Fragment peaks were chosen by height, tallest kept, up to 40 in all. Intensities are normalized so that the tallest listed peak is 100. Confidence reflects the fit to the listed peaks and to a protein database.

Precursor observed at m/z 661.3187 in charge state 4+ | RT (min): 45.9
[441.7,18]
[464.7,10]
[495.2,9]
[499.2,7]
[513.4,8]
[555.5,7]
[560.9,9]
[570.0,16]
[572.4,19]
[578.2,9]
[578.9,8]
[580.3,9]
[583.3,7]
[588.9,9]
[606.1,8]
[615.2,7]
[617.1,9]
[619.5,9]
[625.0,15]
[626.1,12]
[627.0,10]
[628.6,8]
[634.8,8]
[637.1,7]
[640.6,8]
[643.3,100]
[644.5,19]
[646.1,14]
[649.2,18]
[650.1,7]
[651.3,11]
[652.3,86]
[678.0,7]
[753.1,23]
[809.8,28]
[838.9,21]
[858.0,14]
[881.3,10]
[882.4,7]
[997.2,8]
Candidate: KSPSHLDYPISEQYDGPLDSTHR - 0.99
Formula: C115H172N32O40
Calculated monoisotopic mass: 2641.2409 Da
Precursor mass error: +1.8 ppm
Cleavages seen: 9 of 22
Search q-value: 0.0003
Neutral mass: 2641.246 Da
Residues the ladder does not order: S2-Y8, S11-E12, G16-L18, D19-R23
Fragment assignments:
mz,ion
615.2,y5
441.7,y8++
499.2,y9++
753.1,y13++
858.0,y15++
838.9,y22+++
464.7,b8++
513.4,b9++
570.0,b10++
678.0,b12++
495.2,b13+++
881.3,b15++
809.8,y14++ or y21+++
997.2,y17++ or y9

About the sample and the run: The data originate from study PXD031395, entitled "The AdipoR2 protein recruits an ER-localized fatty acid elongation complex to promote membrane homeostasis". The study covers Caenorhabditis elegans and Homo sapiens. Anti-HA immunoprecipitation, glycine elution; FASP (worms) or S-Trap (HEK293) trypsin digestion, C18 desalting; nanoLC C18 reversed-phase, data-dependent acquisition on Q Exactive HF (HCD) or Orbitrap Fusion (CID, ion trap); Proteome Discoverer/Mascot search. Experimental condition: material: whole worms; extract: anti-HA immunoprecipitate; method: Orbitrap Fusion, CID ion trap. Protein cleavage by trypsin. Fragmentation used: CID. Fragment m/z values are accurate only to about 0.5.